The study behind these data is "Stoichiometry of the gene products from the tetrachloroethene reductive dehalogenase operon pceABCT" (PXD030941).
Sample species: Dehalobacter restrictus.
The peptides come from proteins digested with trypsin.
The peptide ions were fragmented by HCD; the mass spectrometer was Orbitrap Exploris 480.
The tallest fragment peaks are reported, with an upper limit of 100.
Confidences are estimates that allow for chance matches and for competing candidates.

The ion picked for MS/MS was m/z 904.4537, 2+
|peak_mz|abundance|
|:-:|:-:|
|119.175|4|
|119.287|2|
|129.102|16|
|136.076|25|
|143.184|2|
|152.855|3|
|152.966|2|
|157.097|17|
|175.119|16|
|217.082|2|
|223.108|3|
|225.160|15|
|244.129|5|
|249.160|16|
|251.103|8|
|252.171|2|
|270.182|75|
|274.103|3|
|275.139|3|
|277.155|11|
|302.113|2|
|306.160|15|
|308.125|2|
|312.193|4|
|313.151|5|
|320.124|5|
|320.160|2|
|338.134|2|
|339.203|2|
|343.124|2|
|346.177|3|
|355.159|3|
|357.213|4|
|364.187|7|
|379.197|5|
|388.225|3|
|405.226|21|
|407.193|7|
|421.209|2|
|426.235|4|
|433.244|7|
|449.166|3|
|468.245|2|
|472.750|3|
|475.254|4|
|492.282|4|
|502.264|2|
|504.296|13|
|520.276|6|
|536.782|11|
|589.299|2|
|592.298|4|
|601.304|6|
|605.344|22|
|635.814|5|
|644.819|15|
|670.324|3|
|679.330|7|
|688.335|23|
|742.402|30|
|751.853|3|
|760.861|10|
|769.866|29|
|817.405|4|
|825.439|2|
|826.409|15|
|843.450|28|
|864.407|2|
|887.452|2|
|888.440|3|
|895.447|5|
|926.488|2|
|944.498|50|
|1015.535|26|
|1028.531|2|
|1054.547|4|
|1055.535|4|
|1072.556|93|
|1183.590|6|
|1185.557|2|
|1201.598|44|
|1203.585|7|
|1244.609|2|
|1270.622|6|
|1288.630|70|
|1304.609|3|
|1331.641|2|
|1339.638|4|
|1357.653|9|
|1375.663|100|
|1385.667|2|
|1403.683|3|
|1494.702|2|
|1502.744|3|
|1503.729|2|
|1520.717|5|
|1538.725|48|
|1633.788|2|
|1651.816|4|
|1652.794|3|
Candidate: GVIYSSEGATTHTVVMR, very strong, 99%
PTMs: none
Chemical formula: C77H126N22O26S
Monoisotopic mass: 1806.8934 Da
Precursor error: -0.3 ppm
Intensity explained: 89%
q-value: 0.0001
Organism: Dehalobacter restrictus
Precursor neutral mass: 1806.893 Da
Fragment ions: 129.102 = a2; 136.076 = imm. Y; 157.097 = b2; 175.119 = y1; 217.082 = int. SE; 223.108 = int. YS-CO; 249.160 = int. IY-CO; 251.103 = int. YS; 252.171 = b3-H2O; 270.182 = b3; 274.103 = int. SEG; 277.155 = int. IY; 306.160 = y2; 320.124 = int. YSS-H2O; 338.134 = int. YSS; 346.177 = int. IYS-H2O; 364.187 = int. IYS; 405.226 = y3; 433.244 = b4; 472.750 = y8++; 492.282 = a5; 502.264 = b5-H2O; 504.296 = y4; 520.276 = b5; 536.782 = y10++; 589.299 = b6-H2O; 592.298 = y11-H2O++; 601.304 = y11++; 605.344 = y5; 635.814 = y12-H2O++; 644.819 = y12++; 679.330 = y13-H2O++; 688.335 = y13++; 742.402 = y6; 760.861 = y14-H2O++; 769.866 = y14++; 817.405 = b16++; 825.439 = y7-H2O; 826.409 = y15++; 843.450 = y7; 864.407 = b9; 895.447 = precursor-H2O++; 926.488 = y8-H2O; 944.498 = y8; 1015.535 = y9; 1054.547 = y10-H2O; 1055.535 = y10-NH3; 1072.556 = y10; 1183.590 = y11-H2O; 1185.557 = b12-H2O; 1201.598 = y11; 1270.622 = y12-H2O; 1288.630 = y12; 1304.609 = b13; 1357.653 = y13-H2O; 1375.663 = y13; 1385.667 = b14-H2O; 1403.683 = b14; 1502.744 = b15; 1520.717 = y14-H2O; 1538.725 = y14; 1633.788 = b16; 1651.816 = y15